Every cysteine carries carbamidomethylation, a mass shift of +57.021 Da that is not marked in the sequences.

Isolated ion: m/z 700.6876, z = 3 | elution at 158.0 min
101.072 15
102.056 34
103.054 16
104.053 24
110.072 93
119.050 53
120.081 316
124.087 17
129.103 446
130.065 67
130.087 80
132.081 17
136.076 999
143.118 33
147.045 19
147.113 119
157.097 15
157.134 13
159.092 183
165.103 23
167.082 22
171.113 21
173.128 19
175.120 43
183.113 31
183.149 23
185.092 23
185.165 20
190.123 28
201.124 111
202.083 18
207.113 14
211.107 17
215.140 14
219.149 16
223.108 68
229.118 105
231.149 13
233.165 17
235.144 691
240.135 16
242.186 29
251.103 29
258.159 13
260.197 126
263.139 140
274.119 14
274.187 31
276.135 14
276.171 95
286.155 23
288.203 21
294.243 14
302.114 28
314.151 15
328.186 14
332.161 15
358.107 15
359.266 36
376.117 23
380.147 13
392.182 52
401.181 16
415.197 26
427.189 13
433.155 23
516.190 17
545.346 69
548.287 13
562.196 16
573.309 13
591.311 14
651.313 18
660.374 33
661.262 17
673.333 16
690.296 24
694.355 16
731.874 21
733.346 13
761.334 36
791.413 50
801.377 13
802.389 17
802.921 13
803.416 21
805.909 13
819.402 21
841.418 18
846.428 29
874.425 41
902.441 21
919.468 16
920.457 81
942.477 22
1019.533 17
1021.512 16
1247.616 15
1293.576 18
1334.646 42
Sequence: YVEVFKSNNVEMDWVLK
Certainty: confident
Modified residues: none; Chemical formula: C97H146N22O28S; Monoisotopic mass: 2099.0398 Da; Precursor error: +0.6 ppm; Matched intensity: 76%; Bond coverage: 13 of 16; Protein: Heterogeneous nuclear ribonucleoprotein H (HNRNPH1, P31943); Residues: 82-98; Precursor neutral mass: 2099.041 Da
Peak identities:
102.056,E immonium
104.053,M immonium
120.081,F immonium
129.103,y1-18
130.087,y1-17
136.076,Y immonium
147.113,y1
159.092,W immonium
201.124,int. VE-28
202.083,int. SN
211.107,int. VE-18
229.118,int. VE
235.144,a2
242.186,y2-18
258.159,int. WV-28
260.197,y2
263.139,b2
274.119,int. DW-28
276.171,int. FK
286.155,int. WV
302.114,int. DW
328.186,int. VEV
358.107,int. EMD-18
359.266,y3
376.117,int. EMD
392.182,b3
401.181,int. DWV
415.197,int. SNNV
433.155,int. MDW
545.346,y4
562.196,int. EMDW
660.374,y5
731.874,y12^2
791.413,y6
846.428,y14-17^2
902.441,y7-18
919.468,y15^2
920.457,y7
1019.533,y8
1247.616,y10
1334.646,y11

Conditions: Species: Homo sapiens. Experimental condition: material: peripheral blood mononuclear cells; treatment: inflammatory stimulation plus dexamethasone; extract: nuclear proteins; method: Q Exactive LC-MS/MS. Digestion of the proteins employed trypsin. These are HCD spectra.